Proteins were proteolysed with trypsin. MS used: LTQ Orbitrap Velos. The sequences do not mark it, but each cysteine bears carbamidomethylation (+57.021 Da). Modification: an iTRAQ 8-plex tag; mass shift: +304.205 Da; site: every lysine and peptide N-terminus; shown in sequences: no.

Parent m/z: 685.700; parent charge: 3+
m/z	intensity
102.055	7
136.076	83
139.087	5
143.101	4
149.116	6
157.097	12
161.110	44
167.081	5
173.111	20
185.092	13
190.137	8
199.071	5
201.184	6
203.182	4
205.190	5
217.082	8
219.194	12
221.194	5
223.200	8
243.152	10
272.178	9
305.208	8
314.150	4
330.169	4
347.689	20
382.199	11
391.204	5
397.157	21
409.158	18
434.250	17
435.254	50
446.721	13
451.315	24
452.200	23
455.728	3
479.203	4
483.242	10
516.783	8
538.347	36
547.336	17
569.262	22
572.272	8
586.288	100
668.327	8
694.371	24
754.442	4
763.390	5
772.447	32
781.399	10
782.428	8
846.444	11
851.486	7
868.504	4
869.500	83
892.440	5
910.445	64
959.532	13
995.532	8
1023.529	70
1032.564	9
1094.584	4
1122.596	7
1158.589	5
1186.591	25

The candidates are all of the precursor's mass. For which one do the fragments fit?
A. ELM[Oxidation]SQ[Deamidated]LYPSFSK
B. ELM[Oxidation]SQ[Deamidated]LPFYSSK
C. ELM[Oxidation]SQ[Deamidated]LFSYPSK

ELM[Oxidation]SQ[Deamidated]LYPSFSK, choice A.

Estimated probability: 0.99
Interpreted peaks:
- y1, 451.32
- y2, 538.35
- y4, 772.45
- y5, 869.50
- y5 2+, 435.25
- y6, 1032.56
- y6 2+, 516.78
- b1, 434.25
- b2, 547.34
- b3, 694.37
- b4, 781.40
- b5, 910.45
- b6, 1023.53
- b7, 1186.59
- y4-H2O, 754.44
- y5-H2O, 851.49
- b4-H2O, 763.39
- b5-CH4SO, 846.44
- b5-H2O, 892.44
- b6-CH4SO, 959.53
- b7-CH4SO, 1122.60
- a6, 995.53
- a7, 1158.59
- int PS-CO, 157.10
- int PS-H2O, 167.08
- int PS, 185.09
- int SQ[Deamidated]-H2O, 199.07
- int SQ[Deamidated], 217.08
- immonium E, 102.06
- immonium Y, 136.08